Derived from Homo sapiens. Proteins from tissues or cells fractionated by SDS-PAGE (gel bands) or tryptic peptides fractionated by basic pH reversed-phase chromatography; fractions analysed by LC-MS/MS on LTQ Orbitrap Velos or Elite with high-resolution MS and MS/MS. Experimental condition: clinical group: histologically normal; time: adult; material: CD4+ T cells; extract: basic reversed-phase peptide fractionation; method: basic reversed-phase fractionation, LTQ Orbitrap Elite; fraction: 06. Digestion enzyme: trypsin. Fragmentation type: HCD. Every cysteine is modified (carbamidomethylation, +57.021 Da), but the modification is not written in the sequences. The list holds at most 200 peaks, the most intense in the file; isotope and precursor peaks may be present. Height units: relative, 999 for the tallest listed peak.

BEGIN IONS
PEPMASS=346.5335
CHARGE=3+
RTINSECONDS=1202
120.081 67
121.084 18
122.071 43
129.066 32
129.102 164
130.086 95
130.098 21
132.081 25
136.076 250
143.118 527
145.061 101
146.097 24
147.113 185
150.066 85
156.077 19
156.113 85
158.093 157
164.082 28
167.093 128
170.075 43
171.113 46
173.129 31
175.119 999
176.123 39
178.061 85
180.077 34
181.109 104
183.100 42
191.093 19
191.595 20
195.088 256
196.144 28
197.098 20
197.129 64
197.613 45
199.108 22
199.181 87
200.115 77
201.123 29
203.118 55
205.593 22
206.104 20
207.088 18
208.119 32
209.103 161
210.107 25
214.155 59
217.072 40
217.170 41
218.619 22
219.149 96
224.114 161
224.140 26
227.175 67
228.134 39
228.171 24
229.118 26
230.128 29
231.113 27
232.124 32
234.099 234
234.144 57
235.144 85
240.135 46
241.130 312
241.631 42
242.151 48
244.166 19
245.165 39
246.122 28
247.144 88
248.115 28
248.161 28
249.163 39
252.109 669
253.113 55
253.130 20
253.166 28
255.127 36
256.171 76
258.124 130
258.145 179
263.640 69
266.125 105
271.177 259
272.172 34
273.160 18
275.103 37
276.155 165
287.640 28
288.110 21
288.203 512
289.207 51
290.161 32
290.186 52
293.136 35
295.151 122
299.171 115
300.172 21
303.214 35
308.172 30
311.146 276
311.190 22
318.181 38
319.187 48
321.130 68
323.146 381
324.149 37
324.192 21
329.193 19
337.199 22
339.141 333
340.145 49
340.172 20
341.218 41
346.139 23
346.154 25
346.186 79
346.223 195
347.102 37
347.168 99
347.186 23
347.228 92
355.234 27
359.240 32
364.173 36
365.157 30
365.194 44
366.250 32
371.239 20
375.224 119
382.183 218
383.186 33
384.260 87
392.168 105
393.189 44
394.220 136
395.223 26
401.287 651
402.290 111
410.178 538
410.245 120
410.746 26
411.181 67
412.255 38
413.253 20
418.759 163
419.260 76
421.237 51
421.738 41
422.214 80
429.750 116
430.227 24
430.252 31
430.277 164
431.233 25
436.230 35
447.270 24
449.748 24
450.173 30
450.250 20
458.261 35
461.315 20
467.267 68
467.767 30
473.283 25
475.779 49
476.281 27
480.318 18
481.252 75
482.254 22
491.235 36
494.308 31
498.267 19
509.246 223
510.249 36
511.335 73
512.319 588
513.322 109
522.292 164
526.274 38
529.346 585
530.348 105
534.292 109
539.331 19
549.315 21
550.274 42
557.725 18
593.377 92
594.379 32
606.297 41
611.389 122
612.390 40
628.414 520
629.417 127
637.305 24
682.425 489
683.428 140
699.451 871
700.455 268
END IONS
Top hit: SGGHAVQLLR
How sure: very high, 99%
Modified residues: none
Molecular formula: C44H76N16O13
Calculated mass: 1036.5778 Da
Error: +0.9 ppm
Explained intensity: 65%
Bonds covered: 9 of 9
Source protein: Lysine-specific demethylase 4B (KDM4B, O94953)
Location: 908-917
Species: Homo sapiens
Neutral mass: 1036.579 Da
Peak labels:
175.119,y1
699.451,y6
252.109,int. GGH
401.287,y3
512.319,y4-NH3
529.346,y4
410.178,b5
143.118,int. AV-CO
628.414,y5
288.203,y2
682.425,y6-NH3
323.146,int. GGHA
339.141,b4
311.146,a4
700.455,y6 iso1
271.177,y2-NH3
195.088,int. GH
509.246,b6
382.183,a5
418.759,y7^2
209.103,int. HA
158.093,y1-NH3
683.428,y6-NH3 iso1
167.093,int. GH-CO
629.417,y5 iso1
611.389,y5-NH3
410.245,y7-NH3^2
299.171,int. AVQ
402.290,y3 iso1
513.322,y4-NH3 iso1
392.168,b5-H2O
266.125,int. GHA
530.348,y4 iso1
181.109,int. HA-CO
145.061,b2
384.260,y3-NH3
199.181,int. LL-CO
419.260,y7^2 iso1
481.252,a6
511.335,y4-H2O
467.267,y9-NH3^2
321.130,b4-H2O
411.181,b5 iso1
227.175,int. LL
214.155,int. QL-CO
253.113,int. GGH iso1
289.207,y2 iso1
475.779,y9^2
340.145,b4 iso1
242.151,int. QL
171.113,int. AV
365.194,int. GHAV
170.075,b4^2
341.218,int. VQL
612.390,y5-NH3 iso1
176.123,y1 iso1
228.134,int. VQ
412.255,int. AVQL
324.149,int. GGHA iso1
491.235,b6-H2O
510.249,b6 iso1
255.127,b6^2
436.230,int. HAVQ
383.186,a5 iso1
467.767,y9-NH3^2 iso1
308.172,int. HAV
246.122,b6-H2O^2
355.234,int. QLL
476.281,y9^2 iso1
410.746,y7-NH3^2 iso1
210.107,int. HA iso1
637.305,b7
447.270,y8^2
482.254,a6 iso1
205.593,b5^2
300.172,int. AVQ iso1